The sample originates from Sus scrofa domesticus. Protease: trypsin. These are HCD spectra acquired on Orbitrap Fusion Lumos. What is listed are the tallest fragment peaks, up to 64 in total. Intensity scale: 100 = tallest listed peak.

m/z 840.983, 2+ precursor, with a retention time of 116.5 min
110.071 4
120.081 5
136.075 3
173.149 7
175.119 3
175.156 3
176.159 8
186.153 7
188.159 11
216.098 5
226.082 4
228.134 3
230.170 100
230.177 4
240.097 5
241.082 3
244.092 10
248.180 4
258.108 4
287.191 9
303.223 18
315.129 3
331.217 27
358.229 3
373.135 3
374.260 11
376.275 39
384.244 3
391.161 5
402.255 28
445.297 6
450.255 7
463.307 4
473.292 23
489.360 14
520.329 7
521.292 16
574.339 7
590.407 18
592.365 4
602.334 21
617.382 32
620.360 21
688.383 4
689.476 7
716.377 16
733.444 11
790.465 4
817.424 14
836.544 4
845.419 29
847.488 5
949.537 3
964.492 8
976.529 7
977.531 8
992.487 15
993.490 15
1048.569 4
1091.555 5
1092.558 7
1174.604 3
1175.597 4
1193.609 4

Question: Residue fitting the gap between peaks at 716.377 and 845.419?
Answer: Measured gap 129.042 versus residue mass 129.043: a match to glutamate (E).

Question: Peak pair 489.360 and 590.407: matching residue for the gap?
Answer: Spacing 101.047 -> threonine (T), residue mass 101.048.

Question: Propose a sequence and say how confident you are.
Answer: (tmt)-TAAENEFVTLK(tmt)
Match probability: 0.99

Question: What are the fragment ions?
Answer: immonium F 120.08; int(EN-28) 216.10; int(EN-18) 226.08; tag ion 230.17; int(EN) 244.09; a1 303.22; int(AEN) 315.13; b1 331.22; int(ENE) 373.14; a2 374.26; y1 376.28; b2-18 384.24; int(NEF) 391.16; b2 402.26; a3 445.30; b3 473.29; y2 489.36; a4 574.34; y3 590.41; b4 602.33; a5 688.38; y4 689.48; b5 716.38; a6 817.42; y5 836.54; b6 845.42; a7 964.49; b7 992.49; b7 iso1 993.49; b8 1091.56

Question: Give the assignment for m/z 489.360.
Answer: You are looking at y2 at m/z 489.360, which corresponds to the last 2 residues (LK), charge 1+.